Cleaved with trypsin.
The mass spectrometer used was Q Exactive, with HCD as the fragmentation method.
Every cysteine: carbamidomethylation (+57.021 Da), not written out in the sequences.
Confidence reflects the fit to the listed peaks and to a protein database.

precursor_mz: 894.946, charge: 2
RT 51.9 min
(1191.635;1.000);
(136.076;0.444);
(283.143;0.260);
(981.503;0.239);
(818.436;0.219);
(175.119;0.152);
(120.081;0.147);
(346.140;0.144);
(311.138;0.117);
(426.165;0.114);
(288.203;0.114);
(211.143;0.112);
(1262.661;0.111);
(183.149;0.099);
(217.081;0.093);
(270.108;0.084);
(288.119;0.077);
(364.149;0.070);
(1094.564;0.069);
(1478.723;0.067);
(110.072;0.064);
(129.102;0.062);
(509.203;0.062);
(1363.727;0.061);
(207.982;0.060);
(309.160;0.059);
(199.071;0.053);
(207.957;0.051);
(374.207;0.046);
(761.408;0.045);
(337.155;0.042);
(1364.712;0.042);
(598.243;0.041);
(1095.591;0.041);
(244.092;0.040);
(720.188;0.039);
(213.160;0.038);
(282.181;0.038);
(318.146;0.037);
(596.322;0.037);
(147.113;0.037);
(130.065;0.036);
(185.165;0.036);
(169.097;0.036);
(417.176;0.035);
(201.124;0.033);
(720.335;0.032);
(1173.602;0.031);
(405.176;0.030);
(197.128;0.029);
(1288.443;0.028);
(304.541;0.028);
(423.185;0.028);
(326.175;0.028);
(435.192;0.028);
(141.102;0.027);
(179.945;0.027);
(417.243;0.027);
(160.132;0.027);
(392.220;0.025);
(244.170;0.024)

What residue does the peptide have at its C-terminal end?
The residue is arginine (R).

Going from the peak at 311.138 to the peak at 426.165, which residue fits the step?
The gap equals 115.027 and corresponds to aspartate (D), which has a residue mass of 115.027.

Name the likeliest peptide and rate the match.
1. YFDTAPLYGSGLSEIR: very strong, 99%

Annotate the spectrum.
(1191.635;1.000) y11;
(136.076;0.444) Y immonium;
(283.143;0.260) a2;
(981.503;0.239) y9;
(818.436;0.219) y8;
(175.119;0.152) y1;
(120.081;0.147) F immonium;
(346.140;0.144) internal FDT-18;
(311.138;0.117) b2;
(426.165;0.114) b3;
(288.203;0.114) y2;
(211.143;0.112) internal PL;
(1262.661;0.111) y12;
(183.149;0.099) internal PL-28;
(217.081;0.093) internal DT;
(270.108;0.084) internal DTA-18;
(288.119;0.077) internal DTA;
(364.149;0.070) internal FDT;
(1094.564;0.069) y10;
(1478.723;0.067) y14;
(110.072;0.064) unassigned;
(129.102;0.062) unassigned;
(509.203;0.062) b4-18;
(1363.727;0.061) y13;
(207.982;0.060) unassigned;
(309.160;0.059) unassigned;
(199.071;0.053) internal DT-18;
(207.957;0.051) unassigned;
(374.207;0.046) internal PLY;
(761.408;0.045) y7;
(337.155;0.042) unassigned;
(1364.712;0.042) unassigned;
(598.243;0.041) b5;
(1095.591;0.041) unassigned;
(244.092;0.040) unassigned;
(720.188;0.039) unassigned;
(213.160;0.038) unassigned;
(282.181;0.038) internal APL;
(318.146;0.037) unassigned;
(596.322;0.037) y11^2;
(147.113;0.037) unassigned;
(130.065;0.036) unassigned;
(185.165;0.036) unassigned;
(169.097;0.036) internal AP;
(417.176;0.035) unassigned;
(201.124;0.033) internal LS;
(720.335;0.032) unassigned;
(1173.602;0.031) unassigned;
(405.176;0.030) unassigned;
(197.128;0.029) unassigned;
(1288.443;0.028) unassigned;
(304.541;0.028) unassigned;
(423.185;0.028) unassigned;
(326.175;0.028) unassigned;
(435.192;0.028) unassigned;
(141.102;0.027) internal AP-28;
(179.945;0.027) unassigned;
(417.243;0.027) y3;
(160.132;0.027) unassigned;
(392.220;0.025) unassigned;
(244.170;0.024) unassigned

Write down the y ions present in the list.
y1, y2, y3, y7, y8, y9, y10, y11, y12, y13 and y14.

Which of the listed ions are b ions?
b2, b3 and b5.